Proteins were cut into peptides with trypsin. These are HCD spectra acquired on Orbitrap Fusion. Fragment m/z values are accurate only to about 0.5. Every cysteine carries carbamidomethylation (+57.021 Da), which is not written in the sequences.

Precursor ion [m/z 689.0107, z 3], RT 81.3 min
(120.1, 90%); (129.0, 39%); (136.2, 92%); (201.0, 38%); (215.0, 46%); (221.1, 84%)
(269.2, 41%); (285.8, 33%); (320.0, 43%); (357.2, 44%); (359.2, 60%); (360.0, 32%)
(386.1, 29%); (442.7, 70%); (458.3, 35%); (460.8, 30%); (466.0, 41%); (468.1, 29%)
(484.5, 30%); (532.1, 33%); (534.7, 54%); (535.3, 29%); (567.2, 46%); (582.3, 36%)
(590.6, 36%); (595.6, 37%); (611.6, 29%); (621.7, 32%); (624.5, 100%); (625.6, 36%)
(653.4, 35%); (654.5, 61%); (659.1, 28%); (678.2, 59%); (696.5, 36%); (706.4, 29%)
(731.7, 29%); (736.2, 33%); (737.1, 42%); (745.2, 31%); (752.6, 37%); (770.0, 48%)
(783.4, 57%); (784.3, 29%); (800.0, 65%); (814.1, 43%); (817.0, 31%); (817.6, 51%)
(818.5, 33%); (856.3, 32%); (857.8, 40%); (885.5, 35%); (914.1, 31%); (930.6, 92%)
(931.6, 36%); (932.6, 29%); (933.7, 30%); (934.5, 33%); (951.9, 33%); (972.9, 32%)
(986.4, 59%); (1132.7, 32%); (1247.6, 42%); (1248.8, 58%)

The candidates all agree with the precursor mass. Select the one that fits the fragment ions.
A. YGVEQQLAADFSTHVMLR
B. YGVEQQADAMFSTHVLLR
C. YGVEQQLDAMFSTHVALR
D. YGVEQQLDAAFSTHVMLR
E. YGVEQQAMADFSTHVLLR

C. Matches among the b and y ions: 7 for A, 7 for B, 17 for C, 10 for D and 7 for E.

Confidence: firm
Fragment assignments:
m/z 120.1: immonium F
m/z 136.2: immonium Y
m/z 221.1: b2
m/z 359.2: y3
m/z 458.3: y4
m/z 567.2: y10(2+)
m/z 624.5: y11(2+)
m/z 696.5: y6
m/z 745.2: y13(2+)
m/z 783.4: y7
m/z 784.3: y7 M+1
m/z 930.6: y8
m/z 931.6: y8 M+1
m/z 951.9: y17(2+)
m/z 1132.7: y10
m/z 1247.6: y11